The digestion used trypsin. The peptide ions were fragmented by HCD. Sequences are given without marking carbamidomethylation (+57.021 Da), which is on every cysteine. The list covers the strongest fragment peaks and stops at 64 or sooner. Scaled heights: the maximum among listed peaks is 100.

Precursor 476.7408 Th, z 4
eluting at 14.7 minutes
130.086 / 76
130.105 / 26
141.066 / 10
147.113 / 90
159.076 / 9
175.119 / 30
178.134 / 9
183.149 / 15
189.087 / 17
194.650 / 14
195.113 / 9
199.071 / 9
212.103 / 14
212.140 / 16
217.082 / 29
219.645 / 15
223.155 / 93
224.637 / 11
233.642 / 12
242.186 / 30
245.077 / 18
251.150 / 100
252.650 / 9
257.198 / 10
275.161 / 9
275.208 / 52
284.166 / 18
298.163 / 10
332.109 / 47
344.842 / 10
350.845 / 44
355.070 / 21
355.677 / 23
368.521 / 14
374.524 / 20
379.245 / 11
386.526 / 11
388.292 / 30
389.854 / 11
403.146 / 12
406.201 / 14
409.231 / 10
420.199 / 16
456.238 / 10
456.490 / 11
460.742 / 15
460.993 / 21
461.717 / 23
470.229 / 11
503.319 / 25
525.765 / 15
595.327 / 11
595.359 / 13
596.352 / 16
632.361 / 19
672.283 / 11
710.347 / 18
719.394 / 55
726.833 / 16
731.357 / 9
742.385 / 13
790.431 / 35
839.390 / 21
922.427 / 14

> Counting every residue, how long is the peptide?
Its length is 16 residues.

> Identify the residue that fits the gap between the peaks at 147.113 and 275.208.
The residue matching the gap of 128.095 is lysine (K), residue mass 128.095.

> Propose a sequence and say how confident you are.
HLKSEDEM(+15.99)KASEDLKK
Posterior probability: 99%

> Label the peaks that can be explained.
{"251.150": "b2", "223.155": "a2", "147.113": "y1", "130.086": "y1-NH3", "719.394": "y6", "275.208": "y2", "332.109": "internal SED", "790.431": "y7", "242.186": "internal LK", "388.292": "y3", "217.082": "internal SE", "503.319": "y4", "355.677": "b6++", "839.390": "b7", "460.993": "precursor-CH4SO++++ 13C", "632.361": "y5", "245.077": "internal ED", "710.347": "b6", "189.087": "internal SE-CO", "420.199": "b7++", "460.742": "precursor-CH4SO++++", "922.427": "b8-CH4SO", "194.650": "y3++", "403.146": "internal ASED", "233.642": "b4++", "379.245": "b3", "224.637": "b4-H2O++", "257.198": "y2-H2O", "298.163": "b5++", "141.066": "internal AS-H2O", "199.071": "internal SE-H2O", "159.076": "internal AS"}

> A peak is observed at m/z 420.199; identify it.
The m/z 420.199 peak is b7++, meaning the first 7 residues (HLKSEDE), charge 2+.

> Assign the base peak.
The m/z 251.150 peak is b2, meaning the first 2 residues (HL), charge 1+.

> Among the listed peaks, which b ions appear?
b2, b3, b4, b5, b6 and b7.